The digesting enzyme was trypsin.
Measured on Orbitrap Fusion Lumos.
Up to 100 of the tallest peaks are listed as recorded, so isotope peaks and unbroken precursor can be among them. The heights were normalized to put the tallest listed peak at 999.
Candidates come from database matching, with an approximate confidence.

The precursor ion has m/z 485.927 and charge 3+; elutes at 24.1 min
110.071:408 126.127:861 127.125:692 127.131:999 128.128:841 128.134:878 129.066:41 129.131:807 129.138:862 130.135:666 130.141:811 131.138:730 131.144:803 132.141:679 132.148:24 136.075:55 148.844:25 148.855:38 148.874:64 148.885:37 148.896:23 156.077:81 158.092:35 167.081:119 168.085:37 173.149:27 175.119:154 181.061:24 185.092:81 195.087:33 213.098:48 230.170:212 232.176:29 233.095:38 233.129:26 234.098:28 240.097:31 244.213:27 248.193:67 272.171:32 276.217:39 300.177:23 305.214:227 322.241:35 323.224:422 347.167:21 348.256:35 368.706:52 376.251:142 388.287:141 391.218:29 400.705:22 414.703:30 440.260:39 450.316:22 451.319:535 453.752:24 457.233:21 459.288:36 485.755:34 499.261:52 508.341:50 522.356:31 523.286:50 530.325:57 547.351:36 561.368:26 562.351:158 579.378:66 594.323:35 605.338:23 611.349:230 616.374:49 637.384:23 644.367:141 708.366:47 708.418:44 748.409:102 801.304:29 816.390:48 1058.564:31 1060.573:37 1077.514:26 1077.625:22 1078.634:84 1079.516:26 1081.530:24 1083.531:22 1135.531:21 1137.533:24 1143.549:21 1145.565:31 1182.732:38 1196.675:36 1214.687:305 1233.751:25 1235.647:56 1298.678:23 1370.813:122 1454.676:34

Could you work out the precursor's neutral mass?
The neutral mass is 1454.759 Da, from (m/z − 1.00728) × 3.

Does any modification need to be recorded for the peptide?
Modified: yes (a TMTpro tag on the N-terminus, oxidation on M2, carbamidomethylation on C6 and a TMTpro tag on K7).

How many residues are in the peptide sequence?
It has 7 residues.

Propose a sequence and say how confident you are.
(+304.21)-AM(+15.99)ANHC(+57.02)K(+304.21)
Est. probability: 0.99

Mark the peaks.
{"127.131": "reporter ion", "128.134": "reporter ion", "129.138": "reporter ion", "126.127": "reporter ion", "128.128": "reporter ion", "130.141": "reporter ion", "129.131": "reporter ion", "131.144": "reporter ion", "131.138": "reporter ion", "127.125": "reporter ion", "132.141": "reporter ion", "130.135": "reporter ion", "451.319": "y1", "110.071": "imm H", "611.349": "y2", "305.214": "cleaved tag", "376.251": "b1", "644.367": "b4-CH4SO", "748.409": "y3", "530.325": "b3-CH4SO", "523.286": "b2", "708.366": "b4", "459.288": "b2-CH4SO", "594.323": "b3", "348.256": "a1", "414.703": "b5-NH3++", "132.148": "reporter ion"}

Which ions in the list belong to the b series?
b1, b2, b3 and b4.

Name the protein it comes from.
Zinc finger protein 638 (Znf638, Q61464), residues 1924 to 1930 (other genes whose proteins hold it: 1).